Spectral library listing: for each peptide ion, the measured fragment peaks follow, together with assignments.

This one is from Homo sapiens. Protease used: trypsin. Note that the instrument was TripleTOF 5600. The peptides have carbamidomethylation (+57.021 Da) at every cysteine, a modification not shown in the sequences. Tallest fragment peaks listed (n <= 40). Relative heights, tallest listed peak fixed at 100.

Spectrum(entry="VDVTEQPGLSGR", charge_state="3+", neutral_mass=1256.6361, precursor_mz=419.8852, peakList=[(84.045, 20, "imm(E-H2O)"), (86.096, 16, "imm(L/I)"), (129.105, 9), (136.075, 11), (175.118, 12, "y(1)"), (187.109, 11, "a(2)"), (201.123, 9, "int(VT)"), (213.085, 10), (215.106, 12, "b(2)"), (231.095, 9), (232.139, 9, "y(2)"), (246.160, 11), (293.671, 38, "y(6)++"), (312.160, 8), (314.173, 11, "b(3)"), (319.175, 56, "y(3)"), (356.148, 8), (359.152, 11), (359.205, 71), (397.207, 12, "b(4)-H2O"), (415.228, 12, "y(4)-NH3"), (427.188, 9), (432.241, 10), (432.266, 27, "y(4)"), (445.207, 9), (472.277, 9), (472.293, 17), (489.275, 32, "y(5)"), (489.293, 35), (502.806, 8), (526.257, 17, "b(5)-H2O"), (544.271, 20, "b(5)"), (561.302, 13), (586.308, 27), (586.337, 100, "y(6)"), (587.329, 18), (610.313, 14), (714.386, 11, "y(7)"), (725.354, 13), (785.330, 20)])
How sure: confident

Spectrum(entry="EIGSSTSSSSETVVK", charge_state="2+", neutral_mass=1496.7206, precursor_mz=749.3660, peakList=[(86.097, 13, "imm(L/I)"), (117.068, 17), (197.130, 40), (215.140, 100, "a(2)"), (225.123, 39, "b(2)-H2O"), (243.126, 12), (243.141, 13), (246.183, 16, "y(2)"), (254.150, 11), (291.169, 17), (293.175, 12), (300.152, 12, "b(3)"), (341.184, 14), (345.254, 11, "y(3)"), (351.171, 19), (369.179, 25, "b(4)-H2O"), (406.255, 14), (438.185, 11), (438.212, 12), (446.294, 16, "y(4)"), (660.290, 11), (662.383, 13, "y(6)"), (731.426, 24), (836.411, 13), (836.443, 40, "y(8)"), (836.472, 16), (923.453, 49), (923.479, 53, "y(9)"), (976.473, 11), (1024.490, 22), (1024.529, 49, "y(10)"), (1075.544, 12), (1111.523, 17), (1111.541, 26, "y(11)"), (1111.571, 28), (1198.615, 12, "y(12)"), (1255.572, 19), (1255.619, 56, "y(13)"), (1255.654, 16), (1256.603, 14)])
How sure: confident

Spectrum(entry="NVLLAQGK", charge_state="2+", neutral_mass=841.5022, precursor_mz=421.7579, peakList=[(86.099, 47, "imm(L/I)"), (129.107, 16), (186.120, 34, "a(2)"), (186.131, 41), (199.179, 45), (204.134, 13, "y(2)"), (214.112, 13), (214.122, 36, "b(2)"), (227.175, 29), (251.156, 13), (288.203, 21), (314.188, 11), (327.203, 16, "b(3)"), (332.193, 16, "y(3)"), (386.871, 13), (389.209, 27), (403.226, 40, "y(4)"), (403.240, 13), (404.730, 13), (480.216, 18), (503.277, 17), (516.299, 13), (516.318, 45, "y(5)"), (613.325, 16), (616.314, 13), (616.325, 16), (616.332, 37), (616.339, 29), (616.346, 50), (616.353, 34), (616.360, 31), (629.388, 100), (629.406, 37, "y(6)"), (629.413, 32), (629.420, 29), (629.428, 16), (631.340, 37), (665.302, 21), (729.420, 42), (738.447, 34)])
How sure: confident